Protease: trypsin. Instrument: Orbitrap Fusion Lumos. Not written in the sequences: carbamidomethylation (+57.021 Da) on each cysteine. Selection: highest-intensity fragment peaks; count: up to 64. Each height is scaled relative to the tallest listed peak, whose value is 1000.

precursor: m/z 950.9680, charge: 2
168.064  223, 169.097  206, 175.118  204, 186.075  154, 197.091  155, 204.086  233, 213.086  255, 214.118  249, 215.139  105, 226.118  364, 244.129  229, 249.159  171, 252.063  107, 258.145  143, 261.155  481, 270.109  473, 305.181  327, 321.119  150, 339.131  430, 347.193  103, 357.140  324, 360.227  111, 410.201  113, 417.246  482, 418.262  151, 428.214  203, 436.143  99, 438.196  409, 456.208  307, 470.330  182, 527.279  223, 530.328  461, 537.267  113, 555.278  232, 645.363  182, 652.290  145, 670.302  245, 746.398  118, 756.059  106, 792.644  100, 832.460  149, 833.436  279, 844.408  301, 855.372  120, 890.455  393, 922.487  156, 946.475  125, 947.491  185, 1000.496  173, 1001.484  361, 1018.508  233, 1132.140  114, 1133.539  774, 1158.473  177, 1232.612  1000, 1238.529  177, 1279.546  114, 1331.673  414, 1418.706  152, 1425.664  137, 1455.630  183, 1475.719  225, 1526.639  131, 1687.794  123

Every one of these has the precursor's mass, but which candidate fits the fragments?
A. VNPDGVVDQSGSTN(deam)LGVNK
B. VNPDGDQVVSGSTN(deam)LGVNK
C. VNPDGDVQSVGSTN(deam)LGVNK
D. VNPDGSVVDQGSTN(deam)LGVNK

VNPDGSVVDQGSTN(deam)LGVNK, labeled D. The matched b and y ions number 13 for A, 13 for B, 13 for C and 17 for D.

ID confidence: secure
Interpreted peaks: y12 (1232.61), y11 (1133.54), y4 (417.25), y2 (261.16), internal-PDG (270.11), y5 (530.33), y13 (1331.67), y9 (890.46), y10-NH3 (1001.48), internal-PDGS (357.14), internal-PDGSV (456.21), y17++ (844.41), y8 (833.44), internal-PD (213.09), b2 (214.12), y10 (1018.51), internal-PDGSVV (555.28), y2-NH3 (244.13), y15 (1475.72), y6 (645.36), y10-H2O (1000.50), b2-NH3 (197.09), y14 (1418.71), b7-NH3 (652.29), y17 (1687.79), y7 (746.40), y3 (360.23)